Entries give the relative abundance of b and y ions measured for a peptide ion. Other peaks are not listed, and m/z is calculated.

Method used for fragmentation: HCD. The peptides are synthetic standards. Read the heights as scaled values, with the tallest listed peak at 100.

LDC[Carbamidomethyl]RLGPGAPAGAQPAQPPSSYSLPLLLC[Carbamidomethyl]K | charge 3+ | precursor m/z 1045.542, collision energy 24
307.143   5 = y2
420.228   3 = y3
533.312   3 = y4
545.250   2 = b4
583.293   2 = b12++
618.811   2 = b13++
658.334   4 = b5
682.841   13 = b14++
715.356   6 = b6
731.367   3 = b15++
737.902   100 = y13++
743.448   8 = y6
766.886   13 = b16++
830.915   51 = b17++
869.430   3 = b8
879.441   4 = b18++
885.977   30 = y16++
940.467   17 = b9
1037.520   3 = b10
1098.080   10 = y21++
1108.557   6 = b11
1193.660   2 = y10
1196.589   3 = b24++
1210.636   3 = y24++
1358.200   2 = b27++
1364.674   31 = b14
1377.745   8 = y12
1474.797   59 = y13
1494.757   2 = b29++
1532.764   5 = b16
1602.856   2 = y14
1660.822   20 = b17
1770.946   5 = y16

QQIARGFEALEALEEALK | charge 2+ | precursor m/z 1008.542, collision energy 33
147.113   97 = y1
260.197   69 = y2
331.234   38 = y3
460.277   54 = y4
501.262   43 = b9++
597.347   36 = b5
622.325   100 = b11++
657.844   86 = b12++
930.479   46 = b8
944.512   34 = y17++
1243.643   56 = b11
1314.680   61 = b12
1685.849   54 = b15

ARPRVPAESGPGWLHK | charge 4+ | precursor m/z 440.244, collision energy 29
147.113   5 = y1
199.132   1 = y3++
228.146   1 = b2
241.153   1 = b4++
284.172   12 = y2
290.688   1 = b5++
292.171   3 = y4++
369.208   14 = y6++
374.732   8 = b7++
392.548   1 = b12+++
397.256   9 = y3
397.719   4 = y7++
439.254   17 = b8++
441.235   1 = y8++
454.574   1 = b13+++
482.770   10 = b9++
505.756   1 = y9++
510.944   1 = y14+++
511.281   100 = b10++
537.955   2 = b15+++
559.807   1 = b11++
583.335   7 = y4
588.318   31 = b12++
640.357   23 = y5
681.357   7 = b13++
737.409   6 = y6
737.899   5 = b14++
794.431   2 = y7
881.463   1 = y8

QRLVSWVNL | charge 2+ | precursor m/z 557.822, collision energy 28
132.102   17 = y1
246.145   47 = y2
285.167   2 = b2
345.213   4 = y3
385.719   16 = b6++
435.253   9 = b7++
492.275   6 = b8++
497.319   21 = b4
584.352   13 = b5
770.431   65 = b6
869.499   100 = b7
983.542   15 = b8

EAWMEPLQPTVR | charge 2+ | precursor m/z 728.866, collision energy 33
175.119   8 = y1
201.087   5 = b2
274.187   1 = y2
357.219   1 = y6++
387.166   26 = b3
405.745   6 = y7++
470.267   1 = y8++
472.288   28 = y4
518.207   5 = b4
600.346   6 = y5
628.826   1 = y10++
647.249   3 = b5
713.430   3 = y6
810.483   100 = y7
857.386   1 = b7
939.526   28 = y8
985.445   1 = b8
1070.566   22 = y9
1256.646   2 = y10

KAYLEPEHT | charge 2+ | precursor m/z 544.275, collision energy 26
120.066   8 = y1
200.139   21 = b2
257.124   34 = y2
363.203   12 = b3
444.709   2 = y7++
483.220   57 = y4
484.745   100 = b8++
605.329   33 = b5
612.262   18 = y5
702.382   3 = b6
725.346   22 = y6
831.425   47 = b7
888.410   55 = y7
959.447   51 = y8
968.484   3 = b8

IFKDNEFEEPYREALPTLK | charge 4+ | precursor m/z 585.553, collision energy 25
147.113   4 = y1
229.652   1 = y4++
260.197   2 = y2
261.160   8 = b2
309.666   1 = b5++
361.245   1 = y3
374.187   11 = b6++
396.564   8 = y10+++
447.721   8 = b7++
458.297   9 = y4
464.285   1 = y8++
482.593   1 = y12+++
504.282   1 = b4
512.243   6 = b8++
531.615   9 = y13+++
545.816   1 = y9++
571.381   1 = y5
576.764   8 = b9++
590.277   1 = b14+++
594.343   58 = y10++
618.325   2 = b5
658.864   34 = y11++
693.685   39 = y17+++
694.006   43 = b17+++
723.385   65 = y12++
731.700   1 = b18+++
742.707   100 = y18+++
747.367   17 = b6
796.920   24 = y13++
861.441   1 = y14++
884.912   2 = b14++
894.436   2 = b7
941.455   1 = b15++
975.976   4 = y16++
1023.478   2 = b8

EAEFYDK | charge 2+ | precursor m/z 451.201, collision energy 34
147.113   44 = y1
201.087   10 = b2
262.140   100 = y2
286.639   2 = y4++
330.130   1 = b3
425.203   60 = y3
572.271   32 = y4
701.314   10 = y5
772.351   3 = y6

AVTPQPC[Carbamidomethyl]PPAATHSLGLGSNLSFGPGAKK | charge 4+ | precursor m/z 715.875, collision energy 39
147.113   19 = y1
171.113   20 = b2
250.663   5 = y5++
272.160   13 = b3
275.208   28 = y2
279.174   3 = y6++
346.245   11 = y3
352.708   4 = y7++
369.213   100 = b4
396.224   7 = y8++
403.266   8 = y4
500.319   54 = y5
553.304   4 = y11++
557.341   92 = y6
594.325   53 = b6
704.409   50 = y7
708.340   7 = b14++
756.392   5 = y23+++
791.441   67 = y8
835.455   6 = y17++
851.408   6 = b8
904.525   13 = y9
921.497   4 = y19++
1005.542   16 = y21++
1018.568   6 = y10
1134.084   10 = y23++
1162.621   21 = y12
1275.706   5 = y13
1332.727   15 = y14
1445.811   8 = y15
1532.843   9 = y16
1669.902   3 = y17

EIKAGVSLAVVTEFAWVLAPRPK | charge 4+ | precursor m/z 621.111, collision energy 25
399.740   9 = b8++
435.258   17 = b9++
484.792   16 = b10++
497.319   12 = y4
505.289   9 = y13+++
538.312   9 = y14+++
568.357   11 = y5
592.851   12 = y10++
598.356   6 = b6
657.372   16 = y11++
681.441   11 = y6
685.388   12 = b7
707.896   80 = y12++
757.430   100 = y13++
758.424   33 = b15++
798.472   14 = b8
806.964   66 = y14++
842.483   55 = y15++
869.509   27 = b9
968.578   7 = b10

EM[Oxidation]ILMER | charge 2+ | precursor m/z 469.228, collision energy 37
175.119   74 = y1
277.085   20 = b2
304.162   29 = y2
435.202   80 = y3
548.286   100 = y4
661.370   93 = y5